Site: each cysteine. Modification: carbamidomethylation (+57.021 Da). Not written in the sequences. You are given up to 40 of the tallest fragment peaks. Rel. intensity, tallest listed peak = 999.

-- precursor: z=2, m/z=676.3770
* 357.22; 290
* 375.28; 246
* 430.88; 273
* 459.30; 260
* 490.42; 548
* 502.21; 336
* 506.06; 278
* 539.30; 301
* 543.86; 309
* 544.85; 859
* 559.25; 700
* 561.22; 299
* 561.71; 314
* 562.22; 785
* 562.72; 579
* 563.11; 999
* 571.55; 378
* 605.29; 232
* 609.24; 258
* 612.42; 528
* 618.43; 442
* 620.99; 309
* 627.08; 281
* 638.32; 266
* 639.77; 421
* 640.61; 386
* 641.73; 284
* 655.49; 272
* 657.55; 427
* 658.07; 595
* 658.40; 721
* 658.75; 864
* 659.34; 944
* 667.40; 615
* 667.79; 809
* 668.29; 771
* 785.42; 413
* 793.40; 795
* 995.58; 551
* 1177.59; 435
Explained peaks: b3 = 357.22, y4 = 559.25, y9 2+ = 562.72, prec-H2O 2+ = 667.40, y6 = 785.42, b7 = 793.40, y8 = 995.58, b10 = 1177.59
Peptide: AREPIPEKQQR, 0.99
Modifications: none; Elemental formula: C57H98N20O18; Calculated monoisotopic mass: 1350.7368 Da; Precursor error: +2.0 ppm; Explained intensity: 23%; Cleavages seen: 5 of 10; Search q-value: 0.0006; Precursor neutral mass: 1350.739 Da

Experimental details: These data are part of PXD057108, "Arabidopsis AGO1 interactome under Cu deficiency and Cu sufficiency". Sampled organism(s): Arabidopsis thaliana. Experimental condition: strain: Col-0; material: seedlings; time: 12 days growth; extract: Strep-Tactin affinity purification of TST-AGO1 complexes. Digestion enzyme: trypsin. The instrument was Orbitrap Fusion, and the fragmentation method was CID. Low-resolution MS/MS; allow 0.5 m/z on fragment masses.